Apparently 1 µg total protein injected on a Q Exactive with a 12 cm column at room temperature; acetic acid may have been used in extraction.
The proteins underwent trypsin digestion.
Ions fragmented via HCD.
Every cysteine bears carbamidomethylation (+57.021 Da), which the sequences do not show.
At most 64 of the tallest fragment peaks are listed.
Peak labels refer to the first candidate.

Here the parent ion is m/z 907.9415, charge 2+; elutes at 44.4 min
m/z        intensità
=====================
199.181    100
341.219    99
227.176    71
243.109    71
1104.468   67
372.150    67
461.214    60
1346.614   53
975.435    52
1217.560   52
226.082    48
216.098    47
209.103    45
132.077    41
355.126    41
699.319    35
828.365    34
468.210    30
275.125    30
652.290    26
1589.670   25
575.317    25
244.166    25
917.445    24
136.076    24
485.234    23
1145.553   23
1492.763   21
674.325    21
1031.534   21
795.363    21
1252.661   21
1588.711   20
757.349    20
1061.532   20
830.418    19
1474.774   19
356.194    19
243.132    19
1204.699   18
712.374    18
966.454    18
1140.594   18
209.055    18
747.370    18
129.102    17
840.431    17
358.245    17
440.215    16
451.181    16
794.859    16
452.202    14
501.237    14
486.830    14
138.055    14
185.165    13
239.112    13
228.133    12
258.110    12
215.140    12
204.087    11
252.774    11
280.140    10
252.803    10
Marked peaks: imm(Y) (136.076), a2 (199.181), b2 (227.176), internal-HAA (280.140), b3 (341.219), internal-LNQ (356.194), internal-NQE (372.150), y4 (461.214), internal-LNQE (485.234), y6 (699.319), y13++ (794.859), y13++ 13C (795.363), y7 (828.365), b7 (840.431), y8 (975.435), y9 (1104.468), y10 (1217.560), y11 (1346.614), y13 (1588.711)
Likeliest peptide: LLNQELEFETHHAAY (high, 99%)
Molecular formula: C82H119N21O26 | Monoisotopic mass: 1813.8635 Da | Error: +2.7 ppm | Explained intensity: 46% | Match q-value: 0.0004 | Stretches of unproven order: T10-H11, H12-Y15